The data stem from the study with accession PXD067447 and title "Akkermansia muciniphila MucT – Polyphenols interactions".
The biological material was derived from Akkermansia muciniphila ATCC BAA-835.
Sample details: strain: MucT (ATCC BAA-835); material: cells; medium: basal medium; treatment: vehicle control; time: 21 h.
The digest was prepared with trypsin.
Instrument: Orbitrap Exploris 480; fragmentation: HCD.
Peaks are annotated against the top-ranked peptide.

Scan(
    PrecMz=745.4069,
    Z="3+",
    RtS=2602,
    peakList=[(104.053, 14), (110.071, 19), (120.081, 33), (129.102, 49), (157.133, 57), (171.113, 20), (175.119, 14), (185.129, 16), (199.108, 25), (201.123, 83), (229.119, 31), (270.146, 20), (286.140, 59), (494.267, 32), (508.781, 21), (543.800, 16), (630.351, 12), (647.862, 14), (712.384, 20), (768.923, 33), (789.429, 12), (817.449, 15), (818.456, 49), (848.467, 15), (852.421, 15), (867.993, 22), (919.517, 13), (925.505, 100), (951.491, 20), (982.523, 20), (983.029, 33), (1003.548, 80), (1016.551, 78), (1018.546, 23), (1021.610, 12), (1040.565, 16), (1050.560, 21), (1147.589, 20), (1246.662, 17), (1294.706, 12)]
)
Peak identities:
m/z 1294.706: y12
m/z 647.862: y12++
m/z 712.384: y13++ +E
m/z 768.923: y14++ +L
m/z 818.456: y15++ +V
m/z 867.993: y16++ +V
m/z 925.505: y17++ +D
m/z 1003.548: y19++ +GV
m/z 229.119: b2 +DL
m/z 286.140: b3 +G
m/z 129.102: y1-H2O
m/z 201.123: a2
m/z 171.113: int LG
m/z 120.081: immonium F
Proposed peptide: DLGVDVVLESTGLFTKRDAAK (prob. 90%)
Mods: none | Formula: C98H164N26O33 | Precursor mass error: +1.5 ppm | Protein: Glyceraldehyde-3-phosphate dehydrogenase (Amuc_1417, B2UKW7) | Protein's organism: Akkermansia muciniphila | Residues the ladder does not order: D1-L2, S10-K21
Probable second peptide in the scan: TPAPVAALHEVMPAAFNELVR, 3+, precursor 745.07. Ions: y1 175.119, b2 199.108, b3 270.146, y7 848.467, y9 1016.551, y10 1147.589, y11 1246.662